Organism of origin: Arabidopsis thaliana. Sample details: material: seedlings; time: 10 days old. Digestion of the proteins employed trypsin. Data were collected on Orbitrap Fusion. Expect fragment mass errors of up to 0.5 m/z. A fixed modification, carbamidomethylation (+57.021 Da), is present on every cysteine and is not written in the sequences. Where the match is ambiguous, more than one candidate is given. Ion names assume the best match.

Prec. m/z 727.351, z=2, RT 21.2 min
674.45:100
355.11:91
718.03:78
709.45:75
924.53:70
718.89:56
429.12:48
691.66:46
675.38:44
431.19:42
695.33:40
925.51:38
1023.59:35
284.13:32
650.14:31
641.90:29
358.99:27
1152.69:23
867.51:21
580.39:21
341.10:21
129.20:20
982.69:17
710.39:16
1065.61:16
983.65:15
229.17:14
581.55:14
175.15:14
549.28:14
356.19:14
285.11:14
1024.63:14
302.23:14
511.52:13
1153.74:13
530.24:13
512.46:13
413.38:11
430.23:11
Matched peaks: 129.20 (y1-H2O); 175.15 (a2); 284.13 (b3-H2O); 302.23 (b3); 431.19 (b4); 530.24 (b5); 580.39 (y4); 695.33 (y5); 718.03 (prec-H2O++); 867.51 (y7); 924.53 (y8); 925.51 (y8 M+1); 1023.59 (y9); 1024.63 (y9 M+1); 1152.69 (y10); 1153.74 (y10 M+1)
Call: DSVEVGTADYNRK
Confidence: 0.99
Alternative assignments: none found
Calculated monoisotopic mass: 1452.6845 Da
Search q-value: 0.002